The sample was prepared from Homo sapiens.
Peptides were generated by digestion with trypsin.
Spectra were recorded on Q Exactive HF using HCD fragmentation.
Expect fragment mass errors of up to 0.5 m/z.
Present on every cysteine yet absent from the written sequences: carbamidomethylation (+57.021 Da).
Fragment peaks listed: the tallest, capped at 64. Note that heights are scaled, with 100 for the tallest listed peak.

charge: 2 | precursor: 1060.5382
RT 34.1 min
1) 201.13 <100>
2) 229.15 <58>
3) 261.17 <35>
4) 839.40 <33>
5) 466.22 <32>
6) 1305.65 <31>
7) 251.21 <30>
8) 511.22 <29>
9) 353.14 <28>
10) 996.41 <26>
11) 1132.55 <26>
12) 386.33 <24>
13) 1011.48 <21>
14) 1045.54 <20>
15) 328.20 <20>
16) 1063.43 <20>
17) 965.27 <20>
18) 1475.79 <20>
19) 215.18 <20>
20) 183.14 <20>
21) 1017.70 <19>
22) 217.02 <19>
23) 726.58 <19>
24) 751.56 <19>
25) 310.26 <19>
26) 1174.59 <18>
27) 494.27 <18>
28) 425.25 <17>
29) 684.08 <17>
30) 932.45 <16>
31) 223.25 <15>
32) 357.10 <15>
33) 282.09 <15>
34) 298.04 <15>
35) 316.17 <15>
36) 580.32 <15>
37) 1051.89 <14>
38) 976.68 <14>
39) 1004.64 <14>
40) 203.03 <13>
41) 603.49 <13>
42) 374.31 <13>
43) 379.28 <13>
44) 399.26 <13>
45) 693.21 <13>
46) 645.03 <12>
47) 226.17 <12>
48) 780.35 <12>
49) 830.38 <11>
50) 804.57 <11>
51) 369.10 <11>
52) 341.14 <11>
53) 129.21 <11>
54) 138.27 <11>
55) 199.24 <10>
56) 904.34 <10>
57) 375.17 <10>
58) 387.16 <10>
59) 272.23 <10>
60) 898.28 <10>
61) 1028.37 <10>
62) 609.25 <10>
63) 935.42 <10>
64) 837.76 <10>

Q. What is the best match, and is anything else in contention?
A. EVVDTTGLNQSHLSQHLNK
Est. probability: 0.99

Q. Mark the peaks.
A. a2 201.13, b2 229.15, y2 261.17, y7 839.40, y11 1305.65, y4 511.22, y9-H2O 1045.54, b3 328.20, y9 1063.43, y13 1475.79, b3-H2O 310.26, y10-NH3 1174.59, y4-NH3 494.27, b4-H2O 425.25, y8 976.68, y3 374.31, y1-H2O 129.21

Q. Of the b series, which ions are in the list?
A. b2 and b3.

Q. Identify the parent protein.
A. Hepatocyte nuclear factor 1-alpha (HNF1A, P20823), residues 132 to 150.

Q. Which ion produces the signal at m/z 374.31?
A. The ion observed at m/z 374.31 is y3. It represents the last 3 residues (LNK), charge 1+.